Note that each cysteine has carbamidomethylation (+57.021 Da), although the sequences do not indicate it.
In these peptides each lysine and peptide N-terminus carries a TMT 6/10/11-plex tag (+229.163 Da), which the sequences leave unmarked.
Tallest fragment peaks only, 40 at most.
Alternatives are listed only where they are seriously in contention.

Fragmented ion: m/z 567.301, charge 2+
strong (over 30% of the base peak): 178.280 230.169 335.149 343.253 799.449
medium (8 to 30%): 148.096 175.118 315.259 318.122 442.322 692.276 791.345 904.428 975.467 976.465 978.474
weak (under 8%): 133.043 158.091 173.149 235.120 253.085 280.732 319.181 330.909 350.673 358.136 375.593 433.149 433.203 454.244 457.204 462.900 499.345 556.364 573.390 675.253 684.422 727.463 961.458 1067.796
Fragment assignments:
175.118	y1 +R
335.149	y2 +C
692.276	y6
791.345	y7 +V
343.253	b1 +I
442.322	b2 +V
499.345	b3 +G
556.364	b4 +G
684.422	b5 +Q
799.449	b6 +D
158.091	y1-NH3
318.122	y2-NH3
433.149	y3-NH3
675.253	y6-NH3
315.259	a1
358.136	internal GGQD
133.043	imm(C(cam))
230.169	cleaved tag
Best hit: IVGGQDCR, probability 0.99
Modified residues: only the fixed ones
Chemical formula: C43[13C]4H81N14[15N]O15S
Calculated monoisotopic mass: 1132.5862 Da
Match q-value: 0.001
Measured neutral mass: 1132.587 Da
Order not shown by the fragments: none

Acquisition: Species in the dataset: Canis lupus familiaris and Angiostrongylus vasorum. Sample conditions: material: plasma (citrate); health: healthy; tmt channels: Angiostrongylus vasorum ESP-treated and PBS control, 5 dogs each; extract: post-polymer N-terminal peptides (TAILS). Protease used: trypsin. MS instrument: Orbitrap Fusion Lumos | fragmentation: HCD.